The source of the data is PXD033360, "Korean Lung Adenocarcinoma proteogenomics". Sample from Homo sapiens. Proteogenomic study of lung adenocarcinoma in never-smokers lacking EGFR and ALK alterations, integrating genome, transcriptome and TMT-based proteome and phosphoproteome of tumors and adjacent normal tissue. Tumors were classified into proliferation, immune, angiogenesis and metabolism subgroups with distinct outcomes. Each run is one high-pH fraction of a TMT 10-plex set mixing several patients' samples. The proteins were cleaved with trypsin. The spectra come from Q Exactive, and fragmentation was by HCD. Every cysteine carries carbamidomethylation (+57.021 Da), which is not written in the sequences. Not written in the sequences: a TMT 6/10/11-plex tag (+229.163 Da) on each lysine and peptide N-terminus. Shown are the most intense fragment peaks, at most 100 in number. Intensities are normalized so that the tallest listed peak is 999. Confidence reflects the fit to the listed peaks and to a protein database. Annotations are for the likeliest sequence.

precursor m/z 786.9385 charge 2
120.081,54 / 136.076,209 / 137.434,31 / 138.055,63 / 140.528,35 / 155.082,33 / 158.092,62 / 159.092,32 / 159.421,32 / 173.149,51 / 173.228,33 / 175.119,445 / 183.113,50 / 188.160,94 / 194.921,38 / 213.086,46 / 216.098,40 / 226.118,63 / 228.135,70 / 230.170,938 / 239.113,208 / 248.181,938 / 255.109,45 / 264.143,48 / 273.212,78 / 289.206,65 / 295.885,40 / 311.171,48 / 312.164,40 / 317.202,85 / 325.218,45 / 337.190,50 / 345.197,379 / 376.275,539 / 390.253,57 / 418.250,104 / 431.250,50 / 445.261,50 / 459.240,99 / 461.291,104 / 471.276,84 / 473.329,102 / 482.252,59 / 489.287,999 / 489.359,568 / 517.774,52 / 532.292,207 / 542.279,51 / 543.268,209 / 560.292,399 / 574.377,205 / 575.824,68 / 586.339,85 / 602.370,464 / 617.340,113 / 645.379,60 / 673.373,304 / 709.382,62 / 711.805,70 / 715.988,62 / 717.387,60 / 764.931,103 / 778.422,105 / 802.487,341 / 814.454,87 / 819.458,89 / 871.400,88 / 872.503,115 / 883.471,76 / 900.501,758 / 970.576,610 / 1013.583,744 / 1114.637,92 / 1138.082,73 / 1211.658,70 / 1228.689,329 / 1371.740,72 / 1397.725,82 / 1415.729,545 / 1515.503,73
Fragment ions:
cleaved tag: 230.170
b6: 900.501
b7: 1013.583
y1: 175.119
b3: 560.292
b1: 345.197
y10: 1228.689
b4: 673.373
a3: 532.292
a6: 872.503
b9-H2O^2: 617.340
prec-NH3^2: 778.422
b2: 459.240
y9: 1114.637
a1: 317.202
b6-NH3: 883.471
y10-NH3: 1211.658
b8^2: 575.824
y1-NH3: 158.092
a4: 645.379
imm(F): 120.081
b3-H2O: 542.279
y5^2: 337.190
a2: 431.250
Peptide: DNTINLIHTFR
Probability correct: 99%
Chemical formula: C67[13C]4H114N19[15N]O20 | Theoretical neutral mass: 1571.8623 Da | Precursor mass error: +0.1 ppm | Bond coverage: 8 of 10 | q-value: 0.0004 | Source protein: Actin-related protein 2/3 complex subunit 2 (ARPC2, O15144) | Protein positions: 238-248 | Taxon: Homo sapiens | Precursor neutral mass: 1571.862 Da